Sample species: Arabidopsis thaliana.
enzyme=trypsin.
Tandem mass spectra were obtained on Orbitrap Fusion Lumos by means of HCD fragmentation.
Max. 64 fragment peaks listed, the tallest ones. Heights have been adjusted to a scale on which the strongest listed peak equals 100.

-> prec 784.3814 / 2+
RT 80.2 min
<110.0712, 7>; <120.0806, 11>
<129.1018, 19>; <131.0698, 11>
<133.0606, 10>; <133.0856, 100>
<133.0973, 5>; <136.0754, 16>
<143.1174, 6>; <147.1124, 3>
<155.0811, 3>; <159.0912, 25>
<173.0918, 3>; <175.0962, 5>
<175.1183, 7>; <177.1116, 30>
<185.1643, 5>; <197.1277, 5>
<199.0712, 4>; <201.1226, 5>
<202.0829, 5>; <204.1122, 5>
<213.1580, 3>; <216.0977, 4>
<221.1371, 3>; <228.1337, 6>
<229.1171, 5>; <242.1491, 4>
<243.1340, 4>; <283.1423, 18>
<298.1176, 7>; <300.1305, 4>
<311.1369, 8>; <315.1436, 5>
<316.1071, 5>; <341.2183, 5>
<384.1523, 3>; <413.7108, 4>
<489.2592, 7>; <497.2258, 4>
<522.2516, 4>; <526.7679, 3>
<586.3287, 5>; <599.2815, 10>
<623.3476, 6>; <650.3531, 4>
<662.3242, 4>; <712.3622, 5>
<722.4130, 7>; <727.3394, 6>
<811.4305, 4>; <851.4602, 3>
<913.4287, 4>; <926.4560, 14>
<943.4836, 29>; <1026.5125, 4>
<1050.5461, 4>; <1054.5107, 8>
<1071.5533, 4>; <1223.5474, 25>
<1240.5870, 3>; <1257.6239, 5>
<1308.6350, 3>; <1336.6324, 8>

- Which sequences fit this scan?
  FYWQPTREDIVN
P(correct): 99%
Could also be: nothing close

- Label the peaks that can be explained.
  120.0806 (immonium F) | 133.0606 (y1+) | 136.0754 (immonium Y) | 159.0912 (immonium W) | 283.1423 (a2+) | 311.1369 (b2+) | 599.2815 (internal PTRED) | 712.3622 (internal PTREDI) | 926.4560 (y8-NH3+) | 943.4836 (y8+) | 1054.5107 (y9-NH3+) | 1223.5474 (b9+) | 1240.5870 (y10-NH3+) | 1257.6239 (y10+) | 1308.6350 (a10+) | 1336.6324 (b10+)

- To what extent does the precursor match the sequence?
  Error in ppm: +1.0 (calculated m/z 784.3806).

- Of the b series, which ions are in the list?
  b2, b9 and b10.

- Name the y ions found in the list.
  y1, y8 and y10.